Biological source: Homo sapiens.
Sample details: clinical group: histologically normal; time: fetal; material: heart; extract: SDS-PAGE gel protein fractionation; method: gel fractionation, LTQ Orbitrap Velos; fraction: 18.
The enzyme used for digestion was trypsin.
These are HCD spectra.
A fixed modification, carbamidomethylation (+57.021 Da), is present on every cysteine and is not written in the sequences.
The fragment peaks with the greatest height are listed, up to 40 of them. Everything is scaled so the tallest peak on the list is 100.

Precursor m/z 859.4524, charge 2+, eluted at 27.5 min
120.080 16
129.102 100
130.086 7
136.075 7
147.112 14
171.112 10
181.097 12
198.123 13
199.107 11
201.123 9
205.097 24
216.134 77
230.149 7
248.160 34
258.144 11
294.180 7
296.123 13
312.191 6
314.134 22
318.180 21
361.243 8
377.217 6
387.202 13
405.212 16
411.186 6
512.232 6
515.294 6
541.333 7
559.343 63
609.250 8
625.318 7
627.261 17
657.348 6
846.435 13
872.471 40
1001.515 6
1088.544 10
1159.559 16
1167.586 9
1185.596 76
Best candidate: FGLSKPSEPSEPTITK
Assignment confidence: 99%
Error: -1.8 ppm; Explained intensity: 98%; Protein: Titin (TTN, Q8WZ42); Protein positions: 32127-32142; Precursor neutral mass: 1716.890 Da; Order taken from the database: F1-G2, P9-E11, P12-T13
Ion assignments:
m/z 120.08: imm F
m/z 129.10: y1-H2O+
m/z 130.09: y1-NH3+
m/z 147.11: y1+
m/z 171.11: internal-GL
m/z 181.10: internal-PT-H2O
m/z 198.12: internal-SK-H2O
m/z 199.11: internal-PT
m/z 201.12: internal-LS
m/z 205.10: b2+
m/z 216.13: internal-SK
m/z 230.15: y2-H2O+
m/z 248.16: y2+
m/z 258.14: internal-GLS
m/z 294.18: internal-PTI-H2O
m/z 296.12: internal-PSE-H2O
m/z 312.19: internal-PTI
m/z 314.13: internal-PSE
m/z 318.18: b3+
m/z 361.24: y3+
m/z 377.22: a4+
m/z 387.20: b4-H2O+
m/z 405.21: b4+
m/z 411.19: internal-PSEP
m/z 512.23: internal-PSEPT
m/z 515.29: b5-H2O+
m/z 541.33: y5-H2O+
m/z 559.34: y5+
m/z 625.32: internal-PSEPTI
m/z 627.26: internal-PSEPSE
m/z 657.35: y12++
m/z 846.44: b8+
m/z 872.47: y8+
m/z 1001.52: y9+
m/z 1088.54: y10+
m/z 1159.56: b11+
m/z 1167.59: y11-H2O+
m/z 1185.60: y11+